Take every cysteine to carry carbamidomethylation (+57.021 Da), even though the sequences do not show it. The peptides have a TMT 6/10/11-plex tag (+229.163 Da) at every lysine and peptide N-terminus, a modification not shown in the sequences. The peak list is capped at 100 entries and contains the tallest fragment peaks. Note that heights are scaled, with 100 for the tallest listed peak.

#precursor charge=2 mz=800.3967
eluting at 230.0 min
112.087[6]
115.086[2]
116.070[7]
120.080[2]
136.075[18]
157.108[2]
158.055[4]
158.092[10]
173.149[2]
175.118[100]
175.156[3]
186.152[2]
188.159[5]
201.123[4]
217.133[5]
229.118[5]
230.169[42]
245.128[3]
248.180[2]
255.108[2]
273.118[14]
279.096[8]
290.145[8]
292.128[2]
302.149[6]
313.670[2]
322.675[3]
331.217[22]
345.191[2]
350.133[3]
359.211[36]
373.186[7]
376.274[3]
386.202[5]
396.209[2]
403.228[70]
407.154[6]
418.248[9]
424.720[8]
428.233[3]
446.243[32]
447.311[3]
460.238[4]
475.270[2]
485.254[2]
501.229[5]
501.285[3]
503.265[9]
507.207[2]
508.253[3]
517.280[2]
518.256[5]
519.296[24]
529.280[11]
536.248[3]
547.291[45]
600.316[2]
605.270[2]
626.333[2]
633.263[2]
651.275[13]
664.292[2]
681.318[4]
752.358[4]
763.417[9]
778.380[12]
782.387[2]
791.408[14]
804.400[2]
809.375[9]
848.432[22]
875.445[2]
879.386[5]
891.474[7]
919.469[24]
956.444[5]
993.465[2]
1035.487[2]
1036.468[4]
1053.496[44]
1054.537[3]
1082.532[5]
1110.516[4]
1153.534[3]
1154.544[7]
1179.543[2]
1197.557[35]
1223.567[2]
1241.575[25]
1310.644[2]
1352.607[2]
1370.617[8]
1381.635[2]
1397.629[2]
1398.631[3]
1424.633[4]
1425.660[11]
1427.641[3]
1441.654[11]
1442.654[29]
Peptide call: ESTPFGAYDIDR
How sure: very high, 99%
Modifications: only the fixed ones
Bonds covered: 11 of 11
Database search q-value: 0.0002
Source protein: Uncharacterized protein (CHLRE_12g496100v5, A8JGP1)
Residues: 49-60
Neutral mass: 1598.779 Da
Peak labels: immonium R-NH3 (112.087), immonium F (120.080), immonium Y (136.075), y1-H2O (157.108), y1-NH3 (158.092), y1 (175.118), int(DI-CO) (201.123), int(PF-CO) (217.133), int(DI) (229.118), tag ion (230.169), int(PF) (245.128), y2-NH3 (273.118), int(YD) (279.096), y2 (290.145), int(GAY) (292.128), int(PFG) (302.149), a1 (331.217), int(AYD) (350.133), b1 (359.211), int(PFGA) (373.186), y3-NH3 (386.202), y3 (403.228), int(GAYD) (407.154), a2 (418.248), b2-H2O (428.233), b2 (446.243), y4-NH3 (501.229), int(YDID) (507.207), y4 (518.256), a3 (519.296), b3-H2O (529.280), int(PFGAY) (536.248), b3 (547.291), b4-H2O (626.333), int(PFGAYD) (651.275), y5-NH3 (664.292), y5 (681.318), y6 (752.358), a5 (763.417), b5 (791.408), y7 (809.375), b6 (848.432), a7 (891.474), b7 (919.469), y8 (956.444), y9-H2O (1035.487), y9-NH3 (1036.468), y9 (1053.496), a8 (1054.537), b8 (1082.532), y10 (1154.544), b9-H2O (1179.543), b9 (1197.557), y11-H2O (1223.567), y11 (1241.575), b10 (1310.644), b11 (1425.660)

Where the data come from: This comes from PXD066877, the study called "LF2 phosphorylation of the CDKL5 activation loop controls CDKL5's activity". Sample from Chlamydomonas reinhardtii. The study asks how the kinase CDKL5 (LF5) is activated by LF2 and how its loss changes cilia in Chlamydomonas. Purified flagella from wild type and lf5 mutant cells, along with CDKL5 mutant and rescued strains, were compared by TMT-labelled proteomics and phosphoproteomics. Each run holds a TMT mix of several strains. Experimental condition: method: TMT 6-plex, Q Exactive Plus. The proteins had been digested by trypsin. For these spectra the fragmentation method was HCD.